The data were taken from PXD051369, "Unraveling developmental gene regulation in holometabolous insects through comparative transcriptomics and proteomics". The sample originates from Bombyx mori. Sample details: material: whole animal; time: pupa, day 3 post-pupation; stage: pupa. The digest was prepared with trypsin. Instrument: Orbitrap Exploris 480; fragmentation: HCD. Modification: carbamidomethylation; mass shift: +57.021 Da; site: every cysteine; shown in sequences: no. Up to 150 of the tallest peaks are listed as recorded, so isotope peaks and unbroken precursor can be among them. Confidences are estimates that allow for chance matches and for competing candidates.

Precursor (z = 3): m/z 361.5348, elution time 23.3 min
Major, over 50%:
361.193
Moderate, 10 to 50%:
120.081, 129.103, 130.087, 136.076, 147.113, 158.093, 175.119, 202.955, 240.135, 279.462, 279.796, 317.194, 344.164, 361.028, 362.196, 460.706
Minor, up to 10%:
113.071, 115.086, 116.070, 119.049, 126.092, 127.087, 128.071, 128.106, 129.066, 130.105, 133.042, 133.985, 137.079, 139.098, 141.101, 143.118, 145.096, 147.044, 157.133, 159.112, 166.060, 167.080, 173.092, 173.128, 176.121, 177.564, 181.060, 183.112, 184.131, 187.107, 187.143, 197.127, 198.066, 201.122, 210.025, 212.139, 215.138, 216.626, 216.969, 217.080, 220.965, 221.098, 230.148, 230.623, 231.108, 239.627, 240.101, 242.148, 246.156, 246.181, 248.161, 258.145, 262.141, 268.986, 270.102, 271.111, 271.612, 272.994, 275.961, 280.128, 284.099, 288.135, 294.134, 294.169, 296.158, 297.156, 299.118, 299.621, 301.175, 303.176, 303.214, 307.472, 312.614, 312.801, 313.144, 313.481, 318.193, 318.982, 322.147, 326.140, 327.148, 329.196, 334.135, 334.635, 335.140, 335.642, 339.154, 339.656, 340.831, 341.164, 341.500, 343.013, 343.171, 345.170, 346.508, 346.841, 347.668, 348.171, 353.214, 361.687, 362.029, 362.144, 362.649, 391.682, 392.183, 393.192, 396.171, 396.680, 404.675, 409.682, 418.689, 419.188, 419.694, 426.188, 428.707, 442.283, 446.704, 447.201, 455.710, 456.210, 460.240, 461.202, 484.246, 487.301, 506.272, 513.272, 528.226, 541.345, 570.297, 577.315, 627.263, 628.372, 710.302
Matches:
1. RHPSVLAM[Oxidation]R	0.90
Chemical formula: C45H79N17O12S | Theoretical neutral mass: 1081.5815 Da | Precursor mass error: +1.0 ppm | Backbone bonds with an ion: 5 of 8 | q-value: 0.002 | From protein: Bifunctional purine biosynthesis protein ATIC (A0A8R2HNV9) | Position in protein: 467-475 | Species: Bombyx mori | Order not fixed by the main ion series: R1-H2, P3-S4, A7-M8
Labelled peaks: 158.093 [y1-NH3], 175.119 [y1], 176.121 [y1 M+1], 187.107 [b3-H2O^2+], 230.623 [b4-H2O^2+], 239.627 [b4^2+], 294.169 [b2], 303.176 [y5^2+], 393.192 [y3], 460.240 [b4-H2O], 506.272 [y4], 541.345 [y5-CH4SO], 577.315 [b5]